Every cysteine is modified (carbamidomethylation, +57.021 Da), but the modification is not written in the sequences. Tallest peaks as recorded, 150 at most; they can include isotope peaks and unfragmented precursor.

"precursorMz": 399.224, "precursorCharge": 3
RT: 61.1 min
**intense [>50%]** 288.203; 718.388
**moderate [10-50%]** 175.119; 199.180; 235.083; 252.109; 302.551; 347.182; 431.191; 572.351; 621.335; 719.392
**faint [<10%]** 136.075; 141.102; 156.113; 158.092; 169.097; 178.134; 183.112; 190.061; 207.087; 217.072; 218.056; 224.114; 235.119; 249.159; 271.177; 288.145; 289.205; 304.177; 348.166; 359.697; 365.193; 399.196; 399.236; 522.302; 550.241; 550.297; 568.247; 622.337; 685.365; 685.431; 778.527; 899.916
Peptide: LLNHPAFDLR
Estimated confidence: secure
Alternative assignments: none in contention
PTMs: none; Chemical formula: C55H86N16O14; Backbone bonds with an ion: 5 of 9; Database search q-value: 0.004; Protein match: Aminopeptidase N (KK1_011902, A0A151TF15); Residues: 878-887; Precursor neutral mass: 1194.650 Da
Fragment annotation:
288.203	y2+
718.388	y6+
252.109	int NH
175.119	y1+
199.180	a2+
621.335	y5+
719.392	y6+ isotope
431.191	int PAFD
224.114	int NH-CO
169.097	int PA
141.102	int PA-CO
365.193	int LNH
158.092	y1-NH3+
271.177	y2-NH3+
550.297	y4+
359.697	y6++
235.119	int HP
622.337	y5+ isotope
289.205	y2+ isotope

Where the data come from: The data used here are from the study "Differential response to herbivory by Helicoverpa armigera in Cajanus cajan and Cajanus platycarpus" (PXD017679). The sample was sourced from Cajanus cajan. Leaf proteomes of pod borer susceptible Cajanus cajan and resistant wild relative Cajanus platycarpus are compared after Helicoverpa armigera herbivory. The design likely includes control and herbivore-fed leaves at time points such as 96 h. Conditions of this sample: material: leaf. Digestion of the proteins employed trypsin. The measurements were made on Q Exactive HF.